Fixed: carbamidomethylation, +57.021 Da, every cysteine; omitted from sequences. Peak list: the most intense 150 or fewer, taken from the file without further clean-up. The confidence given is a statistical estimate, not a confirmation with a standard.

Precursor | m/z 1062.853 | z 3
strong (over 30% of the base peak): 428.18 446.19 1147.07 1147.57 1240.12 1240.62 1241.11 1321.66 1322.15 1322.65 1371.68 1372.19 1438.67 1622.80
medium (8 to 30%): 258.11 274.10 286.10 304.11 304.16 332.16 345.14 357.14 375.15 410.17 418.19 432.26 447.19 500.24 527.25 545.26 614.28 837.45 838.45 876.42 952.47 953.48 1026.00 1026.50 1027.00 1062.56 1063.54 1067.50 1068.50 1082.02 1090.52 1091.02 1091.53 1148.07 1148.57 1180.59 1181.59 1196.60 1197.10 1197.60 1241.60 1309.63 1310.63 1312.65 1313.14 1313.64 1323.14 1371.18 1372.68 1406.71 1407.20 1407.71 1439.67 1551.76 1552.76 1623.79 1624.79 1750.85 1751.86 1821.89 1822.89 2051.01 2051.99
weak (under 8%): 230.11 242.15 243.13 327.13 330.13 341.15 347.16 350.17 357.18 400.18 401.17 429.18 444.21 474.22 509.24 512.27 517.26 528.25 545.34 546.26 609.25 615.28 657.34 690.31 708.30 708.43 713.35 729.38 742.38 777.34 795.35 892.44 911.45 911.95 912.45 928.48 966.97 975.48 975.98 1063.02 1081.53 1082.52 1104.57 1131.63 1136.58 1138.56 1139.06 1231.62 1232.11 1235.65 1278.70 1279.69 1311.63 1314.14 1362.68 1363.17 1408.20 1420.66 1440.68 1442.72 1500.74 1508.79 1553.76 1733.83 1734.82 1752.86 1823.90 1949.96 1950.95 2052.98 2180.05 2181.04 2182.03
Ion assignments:
304.16,y2 +ER
432.26,y3 +K
545.34,y4 +L
837.45,y6 +EY
952.47,y7 +D
1067.50,y8 +D
1180.59,y9 +L
1309.63,y10 +E
1438.67,y11 +E
1551.76,y12 +L
1622.80,y13 +A
1750.85,y14 +Q
1821.89,y15 +A
911.45,y15++
1949.96,y16 +Q
975.48,y16++
2051.01,y17 +T
1026.00,y17++
2180.05,y18 +E
1090.52,y18++
1147.07,y19++ +I
1196.60,y20++ +V
1240.12,y21++ +S
1321.66,y22++ +Y
1371.18,y23++ +V
1406.71,y24++ +A
304.11,b3 +TSD
375.15,b4 +A
446.19,b5 +A
545.26,b6 +V
795.35,b8 +YS
1420.66,y11-H2O
1733.83,y14-NH3
966.97,y16-NH3++
1081.53,y18-H2O++
1082.02,y18-NH3++
1138.56,y19-NH3++
1312.65,y22-H2O++
286.10,b3-H2O
357.14,b4-H2O
428.18,b5-H2O
527.25,b6-H2O
690.31,b7-H2O
777.34,b8-H2O
876.42,b9-H2O
347.16,a4
418.19,a5
517.26,a6
230.11,int(TQ)
242.15,int(AAV)
243.13,int(IE)
258.11,int(DAA)
274.10,int(SDA)
332.16,int(VYS-H2O)
345.14,int(SDAA)
350.17,int(VYS)
357.18,int(DAAV)
429.18,b5-H2O isotope
447.19,b5 isotope
528.25,b6-H2O isotope
546.26,b6 isotope
838.45,y6 isotope
911.95,y15++ isotope
912.45,y15++ 2nd isotope
953.48,y7 isotope
975.98,y16++ isotope
1026.50,y17++ isotope
1027.00,y17++ 2nd isotope
1068.50,y8 isotope
1082.52,y18-NH3++ isotope
1091.02,y18++ isotope
1091.53,y18++ 2nd isotope
1139.06,y19-NH3++ isotope
1147.57,y19++ isotope
1148.07,y19++ 2nd isotope
1148.57,y19++ 3rd isotope
1181.59,y9 isotope
1197.10,y20++ isotope
1197.60,y20++ 2nd isotope
1240.62,y21++ isotope
1241.11,y21++ 2nd isotope
1241.60,y21++ 3rd isotope
1310.63,y10 isotope
1311.63,y10 2nd isotope
1313.14,y22-H2O++ isotope
1313.64,y22-H2O++ 2nd isotope
1314.14,y22-H2O++ 3rd isotope
1322.15,y22++ isotope
1322.65,y22++ 2nd isotope
1323.14,y22++ 3rd isotope
1371.68,y23++ isotope
1372.19,y23++ 2nd isotope
1372.68,y23++ 3rd isotope
1407.20,y24++ isotope
1407.71,y24++ 2nd isotope
1408.20,y24++ 3rd isotope
1439.67,y11 isotope
1440.68,y11 2nd isotope
1552.76,y12 isotope
1553.76,y12 2nd isotope
1623.79,y13 isotope
1624.79,y13 2nd isotope
1734.82,y14-NH3 isotope
1751.86,y14 isotope
1752.86,y14 2nd isotope
1822.89,y15 isotope
1823.90,y15 2nd isotope
1950.95,y16 isotope
2051.99,y17 isotope
2052.98,y17 2nd isotope
2181.04,y18 isotope
2182.03,y18 2nd isotope
Top candidate: TSDAAVYSVIETQAQALEELDDEYLKER
ID confidence: 99%
Modifications: none
Elemental formula: C137H216N34O53
Bonds covered: 23 of 27
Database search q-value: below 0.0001
Protein match: Phosphoenolpyruvate-protein phosphotransferase (ptsI, A0A6L9JJ88)
Location: 99-126
Precursor neutral mass: 3185.537 Da

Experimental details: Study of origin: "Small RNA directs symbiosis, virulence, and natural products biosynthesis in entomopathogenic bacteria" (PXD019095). Origin (species): Photorhabdus laumondii. The enzyme used for digestion was trypsin. Spectrometer: Q Exactive.